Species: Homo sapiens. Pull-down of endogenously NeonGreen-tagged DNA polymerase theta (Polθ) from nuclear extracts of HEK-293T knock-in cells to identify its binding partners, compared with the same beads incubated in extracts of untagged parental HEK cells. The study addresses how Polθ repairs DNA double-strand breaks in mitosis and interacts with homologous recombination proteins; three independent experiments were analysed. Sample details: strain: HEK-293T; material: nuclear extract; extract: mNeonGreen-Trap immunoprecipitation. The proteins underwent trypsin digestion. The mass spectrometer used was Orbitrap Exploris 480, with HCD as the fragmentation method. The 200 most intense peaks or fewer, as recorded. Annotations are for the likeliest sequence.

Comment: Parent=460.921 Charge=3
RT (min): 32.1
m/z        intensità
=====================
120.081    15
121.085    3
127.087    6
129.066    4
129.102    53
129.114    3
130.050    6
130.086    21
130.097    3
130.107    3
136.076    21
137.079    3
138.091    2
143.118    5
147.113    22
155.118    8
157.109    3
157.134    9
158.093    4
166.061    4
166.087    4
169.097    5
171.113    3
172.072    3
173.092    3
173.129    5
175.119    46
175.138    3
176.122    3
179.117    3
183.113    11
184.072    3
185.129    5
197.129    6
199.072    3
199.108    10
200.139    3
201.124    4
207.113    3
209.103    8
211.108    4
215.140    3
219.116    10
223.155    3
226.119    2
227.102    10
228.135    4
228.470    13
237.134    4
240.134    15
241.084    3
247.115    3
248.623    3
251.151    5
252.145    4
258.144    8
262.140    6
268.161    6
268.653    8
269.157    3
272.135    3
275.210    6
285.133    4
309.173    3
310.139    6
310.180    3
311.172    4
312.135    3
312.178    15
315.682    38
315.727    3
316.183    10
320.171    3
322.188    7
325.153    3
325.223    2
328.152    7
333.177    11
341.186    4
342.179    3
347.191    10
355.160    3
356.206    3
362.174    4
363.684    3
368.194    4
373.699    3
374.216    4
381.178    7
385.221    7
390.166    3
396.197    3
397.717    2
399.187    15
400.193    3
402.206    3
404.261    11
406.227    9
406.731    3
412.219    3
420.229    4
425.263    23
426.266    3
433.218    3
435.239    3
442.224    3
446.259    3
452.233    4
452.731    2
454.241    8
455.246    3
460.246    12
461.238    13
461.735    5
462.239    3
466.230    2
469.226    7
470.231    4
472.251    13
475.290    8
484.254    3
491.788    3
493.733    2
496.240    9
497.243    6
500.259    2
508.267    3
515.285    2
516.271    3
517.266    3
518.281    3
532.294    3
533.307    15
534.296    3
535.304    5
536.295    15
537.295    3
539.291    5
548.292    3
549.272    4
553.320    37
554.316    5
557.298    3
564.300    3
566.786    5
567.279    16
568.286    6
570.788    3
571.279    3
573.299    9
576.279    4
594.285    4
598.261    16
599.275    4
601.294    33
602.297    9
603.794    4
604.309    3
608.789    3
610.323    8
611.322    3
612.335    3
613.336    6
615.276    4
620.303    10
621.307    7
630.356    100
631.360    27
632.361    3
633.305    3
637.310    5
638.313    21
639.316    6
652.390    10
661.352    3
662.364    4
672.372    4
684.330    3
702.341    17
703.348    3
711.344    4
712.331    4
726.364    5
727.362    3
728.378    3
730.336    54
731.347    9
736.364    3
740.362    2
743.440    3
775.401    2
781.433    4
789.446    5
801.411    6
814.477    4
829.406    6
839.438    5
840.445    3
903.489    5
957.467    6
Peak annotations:
| m/z | ion |
|---|---|
| 630.356 | y5 |
| 175.119 | y1 |
| 315.682 | y5++ |
| 631.360 | y5 iso1 |
| 638.313 | b7 |
| 567.279 | b6 |
| 240.134 | int(APA) |
| 533.307 | y4 |
| 399.187 | b4 |
| 404.261 | y3 |
| 620.303 | b7-H2O |
| 199.108 | a2 |
| 316.183 | y5++ iso1 |
| 227.102 | b2 |
| 496.240 | b5 |
| 610.323 | a7 |
| 381.178 | b4-H2O |
| 328.152 | b3 |
| 621.307 | b7-H2O iso1 |
| 639.316 | b7 iso1 |
| 310.139 | b3-H2O |
| 613.336 | y5-NH3 |
| 568.286 | b6 iso1 |
| 158.093 | y1-NH3 |
| 311.172 | int(APAA) |
| 549.272 | b6-H2O |
| 814.477 | y7 |
| 611.322 | a7 iso1 |
| 400.193 | b4 iso1 |
| 743.440 | y6 |
| 129.114 | Imm-R |
| 491.788 | y9++ |
| 632.361 | y5 iso2 |
| 157.109 | y1-H2O |
| 176.122 | y1 iso1 |
First choice: PETAPAAIPETKR
Est. probability: 99%
Also possible: none
Formula: C60H101N17O20
Theoretical neutral mass: 1379.7409 Da
Bond coverage: 10 of 12
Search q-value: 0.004
Observed mass: 1379.741 Da
Termini: one end was not made by the enzyme
Residues whose order the peaks leave open: P1-E2, T11-K12